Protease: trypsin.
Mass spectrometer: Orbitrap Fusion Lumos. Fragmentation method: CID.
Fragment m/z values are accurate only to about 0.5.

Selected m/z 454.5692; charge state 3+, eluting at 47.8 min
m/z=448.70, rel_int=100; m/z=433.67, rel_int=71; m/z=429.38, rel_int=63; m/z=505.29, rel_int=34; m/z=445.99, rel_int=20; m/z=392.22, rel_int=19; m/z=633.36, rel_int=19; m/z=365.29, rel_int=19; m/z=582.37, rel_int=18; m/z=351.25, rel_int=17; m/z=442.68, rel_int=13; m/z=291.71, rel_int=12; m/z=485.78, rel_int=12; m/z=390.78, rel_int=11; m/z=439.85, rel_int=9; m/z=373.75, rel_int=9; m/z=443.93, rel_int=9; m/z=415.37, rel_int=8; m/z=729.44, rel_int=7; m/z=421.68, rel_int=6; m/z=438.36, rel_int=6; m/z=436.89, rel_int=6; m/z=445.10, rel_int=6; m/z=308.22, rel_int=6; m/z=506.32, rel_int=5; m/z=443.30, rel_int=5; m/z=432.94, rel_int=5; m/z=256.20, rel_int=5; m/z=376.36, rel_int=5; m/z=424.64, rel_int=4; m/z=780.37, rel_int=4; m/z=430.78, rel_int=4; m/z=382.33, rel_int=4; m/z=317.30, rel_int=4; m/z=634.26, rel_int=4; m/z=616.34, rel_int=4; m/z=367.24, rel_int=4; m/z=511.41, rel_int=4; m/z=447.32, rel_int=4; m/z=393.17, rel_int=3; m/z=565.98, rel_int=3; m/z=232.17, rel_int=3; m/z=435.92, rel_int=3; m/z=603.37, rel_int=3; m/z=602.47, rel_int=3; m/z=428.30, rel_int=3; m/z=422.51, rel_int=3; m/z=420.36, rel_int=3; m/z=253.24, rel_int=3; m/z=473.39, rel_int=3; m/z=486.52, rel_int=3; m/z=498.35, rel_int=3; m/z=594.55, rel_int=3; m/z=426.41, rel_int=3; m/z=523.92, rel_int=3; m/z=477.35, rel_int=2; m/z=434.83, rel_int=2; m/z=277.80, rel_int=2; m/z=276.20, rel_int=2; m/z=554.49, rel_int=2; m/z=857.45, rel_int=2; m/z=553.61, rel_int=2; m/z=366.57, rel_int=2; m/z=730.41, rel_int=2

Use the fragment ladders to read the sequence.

The precursor sits at m/z 454.5692 with charge 3+, so the neutral mass is 1360.686 Da.

Reading the y ions from the C-terminus, with water plus a proton (19.018) as the start:
y2 232.17: +213.15 = a gap consistent with G + R, or N + V
y3 392.22: +160.05 = C(+57.02)
y4 505.29: +113.07 = L/I
y5 633.36: +128.07 = Q
y6 780.37: +147.01 = F
From the last y ion to the intact peptide (MH+): 581.32 = an open gap

b ladder from the N-terminus, baseline proton = 1.007:
b1 367.24: +366.23 = H with the terminal +229.16
b3 511.41: +144.17 = a gap consistent with G + S
b4 582.37: +70.96 = A
b5 729.44: +147.07 = F
b6 857.45: +128.01 = Q

Result: [TMT6plex]-H[144.17]AFQLC[Carbamidomethyl][213.15], incomplete where a mass is shown. I and L are not distinguished.

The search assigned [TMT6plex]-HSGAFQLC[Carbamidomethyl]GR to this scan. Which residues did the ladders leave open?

144.17 Da is SG, whose residues add up to 144.053.
213.15 Da is GR, whose residues add up to 213.123.
Its calculated mass is 1360.687 Da, and the precursor gives 1360.686.

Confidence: secure
Peak annotations:
448.70 → parent-H2O³⁺
429.38 → b6²⁺
505.29 → y4
392.22 → y3
633.36 → y5
365.29 → b5²⁺
582.37 → b4
291.71 → b4²⁺
485.78 → b7²⁺
390.78 → y6²⁺
729.44 → b5
506.32 → y4 isotope
780.37 → y6
317.30 → y5²⁺
634.26 → y5 isotope
367.24 → b1
511.41 → b3
393.17 → y3 isotope
232.17 → y2
498.35 → y9²⁺
857.45 → b6
730.41 → b5 isotope